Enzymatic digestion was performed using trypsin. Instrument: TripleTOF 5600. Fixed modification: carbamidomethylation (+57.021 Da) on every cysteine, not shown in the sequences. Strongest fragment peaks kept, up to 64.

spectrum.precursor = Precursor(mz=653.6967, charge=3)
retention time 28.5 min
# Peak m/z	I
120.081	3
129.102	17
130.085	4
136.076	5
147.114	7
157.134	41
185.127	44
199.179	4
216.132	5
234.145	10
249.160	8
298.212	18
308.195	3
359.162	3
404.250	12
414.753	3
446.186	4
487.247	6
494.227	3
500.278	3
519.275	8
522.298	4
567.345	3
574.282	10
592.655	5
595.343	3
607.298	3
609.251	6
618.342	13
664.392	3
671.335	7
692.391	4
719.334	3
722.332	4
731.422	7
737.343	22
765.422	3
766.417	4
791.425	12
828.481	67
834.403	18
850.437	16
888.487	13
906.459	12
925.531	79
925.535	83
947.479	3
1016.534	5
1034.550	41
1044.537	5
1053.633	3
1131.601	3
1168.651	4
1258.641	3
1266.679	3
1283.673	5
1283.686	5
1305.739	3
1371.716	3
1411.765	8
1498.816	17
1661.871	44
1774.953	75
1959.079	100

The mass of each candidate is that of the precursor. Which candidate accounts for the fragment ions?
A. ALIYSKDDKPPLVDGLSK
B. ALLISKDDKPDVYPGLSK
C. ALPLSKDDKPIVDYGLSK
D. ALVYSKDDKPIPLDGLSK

Answer: A
Ion matches (b and y): 22 for A, 7 for B, 5 for C and 6 for D.

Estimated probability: 0.99
Fragment ions: 129.102 is y1-H2O, 130.085 is y1-NH3, 136.076 is immonium Y, 147.114 is y1, 157.134 is a2, 185.127 is b2, 216.132 is y2-H2O, 234.145 is y2, 298.212 is b3, 308.195 is int(PPL), 404.250 is y4, 414.753 is y8++, 446.186 is int(SKDD), 487.247 is int(KDDK), 494.227 is int(YSKD), 519.275 is y5, 595.343 is int(PLVDGL), 618.342 is y6, 731.422 is y7, 791.425 is b7, 828.481 is y8, 906.459 is b8, 925.535 is y9, 1016.534 is b9-H2O, 1034.550 is b9, 1053.633 is y10, 1131.601 is b10, 1168.651 is y11, 1266.679 is y12-NH3, 1283.686 is y12, 1411.765 is y13, 1498.816 is y14, 1661.871 is y15, 1774.953 is y16, 1959.079 is precursor